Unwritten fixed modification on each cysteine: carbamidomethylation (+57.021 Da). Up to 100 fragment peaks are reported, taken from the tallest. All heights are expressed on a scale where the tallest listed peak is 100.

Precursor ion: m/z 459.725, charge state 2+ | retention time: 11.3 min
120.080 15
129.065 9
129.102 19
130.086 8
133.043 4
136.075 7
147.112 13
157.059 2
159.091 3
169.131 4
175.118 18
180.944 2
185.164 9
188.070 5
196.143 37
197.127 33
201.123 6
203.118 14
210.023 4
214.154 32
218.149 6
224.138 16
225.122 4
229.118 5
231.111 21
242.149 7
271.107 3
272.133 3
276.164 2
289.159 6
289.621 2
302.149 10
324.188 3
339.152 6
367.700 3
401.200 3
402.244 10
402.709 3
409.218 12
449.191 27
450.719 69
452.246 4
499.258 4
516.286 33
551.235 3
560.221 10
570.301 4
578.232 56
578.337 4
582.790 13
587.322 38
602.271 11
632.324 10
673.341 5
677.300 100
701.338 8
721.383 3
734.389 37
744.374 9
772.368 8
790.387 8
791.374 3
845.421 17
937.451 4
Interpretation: QIVECNR (very high)
Modifications: only the fixed ones
Chemical formula: C36H63N13O13S
Theoretical neutral mass: 917.4389 Da
Bond coverage: 6 of 6
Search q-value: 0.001
Measured neutral mass: 917.435 Da
Residues the ladder does not order: none
Peaks accounted for: {"Imm-C(cam)": 133.04, "y1+": 175.12, "internal VE-CO": 201.12, "a2+": 214.15, "b2-H2O+": 224.14, "b2-NH3+": 225.12, "internal VE": 229.12, "b2+": 242.15, "y2-NH3+": 272.13, "y2+": 289.16, "y4++": 289.62, "b3-NH3+": 324.19, "y5++": 339.15, "y3+": 449.19, "p-H2O++": 450.72, "b4-H2O+": 452.25, "y4-H2O+": 560.22, "y4+": 578.23, "y5+": 677.30, "y6-H2O+": 772.37, "y6+": 790.39}

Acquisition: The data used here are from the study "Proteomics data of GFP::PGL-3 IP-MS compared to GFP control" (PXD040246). The sample analysed here came from Caenorhabditis elegans. Sample conditions: material: embryos; treatment: heat stress (26 °C); extract: GFP-Trap immunoprecipitation. The protease here was trypsin. Fragment spectra were generated by HCD and measured on Orbitrap Exploris 480.